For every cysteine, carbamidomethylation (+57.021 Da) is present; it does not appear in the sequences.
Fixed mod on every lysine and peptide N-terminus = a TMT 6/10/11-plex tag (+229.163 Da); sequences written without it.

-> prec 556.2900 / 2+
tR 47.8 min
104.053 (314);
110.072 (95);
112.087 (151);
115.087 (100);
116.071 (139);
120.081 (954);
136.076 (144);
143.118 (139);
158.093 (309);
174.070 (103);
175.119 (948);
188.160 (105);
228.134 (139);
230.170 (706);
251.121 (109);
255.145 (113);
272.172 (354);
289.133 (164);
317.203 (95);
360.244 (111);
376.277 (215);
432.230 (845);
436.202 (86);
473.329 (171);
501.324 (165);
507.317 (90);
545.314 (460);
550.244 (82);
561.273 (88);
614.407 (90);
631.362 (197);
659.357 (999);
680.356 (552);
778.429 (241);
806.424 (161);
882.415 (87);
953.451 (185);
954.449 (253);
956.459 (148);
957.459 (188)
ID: SDLNFMR
Match confidence: 0.90
Other contenders: none
PTMs: only the fixed ones
Calculated monoisotopic mass: 1110.5695 Da
Mass error: -3.6 ppm
Bonds covered: 6 of 6
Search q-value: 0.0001
From protein: Nebulin-related-anchoring protein (Nrap, Q80XB4)
Residues: 1168-1174
Species: Mus musculus
Residues whose order the peaks leave open: none
Explained peaks:
175.12  y1
680.36  y5
317.20  b1
432.23  b2
545.31  b3
659.36  b4
806.42  b5
158.09  y1-NH3
289.13  y2-NH3
436.20  y3-NH3
550.24  y4-NH3
631.36  a4
778.43  a5
228.13  internal-LN
104.05  immonium M
112.09  immonium R-NH3
120.08  immonium F
230.17  intact tag

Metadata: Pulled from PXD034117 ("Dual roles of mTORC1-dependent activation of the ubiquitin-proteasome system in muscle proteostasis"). The specimen is from Mus musculus. Cleaved with trypsin. The experiment used Q Exactive HF as its mass spectrometer.